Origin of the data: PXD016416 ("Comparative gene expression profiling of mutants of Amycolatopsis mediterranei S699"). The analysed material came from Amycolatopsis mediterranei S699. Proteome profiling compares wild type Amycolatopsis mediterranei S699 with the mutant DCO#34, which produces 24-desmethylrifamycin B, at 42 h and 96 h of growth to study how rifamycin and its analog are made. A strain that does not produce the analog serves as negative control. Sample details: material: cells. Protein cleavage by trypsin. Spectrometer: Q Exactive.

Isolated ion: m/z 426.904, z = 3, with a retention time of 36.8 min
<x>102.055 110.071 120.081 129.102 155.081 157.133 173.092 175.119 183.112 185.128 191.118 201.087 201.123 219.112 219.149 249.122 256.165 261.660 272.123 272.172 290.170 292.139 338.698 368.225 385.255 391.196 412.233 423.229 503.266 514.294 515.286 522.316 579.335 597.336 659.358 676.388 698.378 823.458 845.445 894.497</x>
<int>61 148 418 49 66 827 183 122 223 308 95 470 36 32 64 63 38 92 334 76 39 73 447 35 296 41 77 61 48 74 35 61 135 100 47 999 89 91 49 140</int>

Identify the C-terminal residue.
Arginine (R)

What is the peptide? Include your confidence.
1. ALAEAFPGHPLR	near certain

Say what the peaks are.
y_1 at 175.119; y_3 at 385.255; y_4 at 522.316; y_4++ at 261.660; y_5 at 579.335; y_5++ at 290.170; y_6 at 676.388; y_6++ at 338.698; y_7 at 823.458; y_7++ at 412.233; y_8 at 894.497; b_2 at 185.128; b_3 at 256.165; y_3-NH3 at 368.225; y_6-NH3 at 659.358; y_9-H2O++ at 503.266; a_2 at 157.133; int. PG at 155.081; int. AE-CO at 173.092; int. AF-CO at 191.118; int. AE at 201.087; int. AF at 219.112; int. AEA at 272.123; int. PGH at 292.139; imm E at 102.055; imm H at 110.071; imm F at 120.081

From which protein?
glucarate dehydratase (RAM_30635, A0A9R0P1T9), residues 204 to 215.

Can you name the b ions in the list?
b2 and b3.